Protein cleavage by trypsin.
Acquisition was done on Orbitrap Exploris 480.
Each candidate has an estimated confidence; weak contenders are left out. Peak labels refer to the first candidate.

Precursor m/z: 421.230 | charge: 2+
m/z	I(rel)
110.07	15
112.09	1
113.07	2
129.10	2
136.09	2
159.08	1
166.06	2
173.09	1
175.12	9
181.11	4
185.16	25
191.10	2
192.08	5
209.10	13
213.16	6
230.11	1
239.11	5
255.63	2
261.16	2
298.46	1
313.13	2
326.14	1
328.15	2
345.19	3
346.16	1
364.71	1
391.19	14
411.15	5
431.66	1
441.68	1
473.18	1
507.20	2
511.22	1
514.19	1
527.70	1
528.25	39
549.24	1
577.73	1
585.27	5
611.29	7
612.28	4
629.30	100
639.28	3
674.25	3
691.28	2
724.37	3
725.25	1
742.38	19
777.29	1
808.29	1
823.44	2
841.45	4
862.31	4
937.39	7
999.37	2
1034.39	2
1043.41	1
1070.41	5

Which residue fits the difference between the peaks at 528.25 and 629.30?
The two peaks differ by 101.05; this matches threonine (T), residue mass 101.05.

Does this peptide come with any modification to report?
Modifications to report: none.

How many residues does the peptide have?
Number of residues: 7.

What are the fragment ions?
y(1) (175.12) | y(3) (391.19) | y(4) (528.25) | y(5) (629.30) | y(6) (742.38) | b(2) (213.16) | y(4)-NH3 (511.22) | y(4)-H2O²⁺ (255.63) | y(5)-H2O (611.29) | y(5)-NH3 (612.28) | y(6)-H2O (724.37) | a(2) (185.16) | p (841.45) | int(TH) (239.11) | int(THS) (326.14) | immonium H (110.07) | immonium R-NH3 (112.09)

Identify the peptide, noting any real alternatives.
  VITHSER	99%

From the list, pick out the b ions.
b2.

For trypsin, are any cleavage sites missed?
None.

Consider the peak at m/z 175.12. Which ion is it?
The signal at m/z 175.12 is annotated y(1): the last residue (R), charge 1+.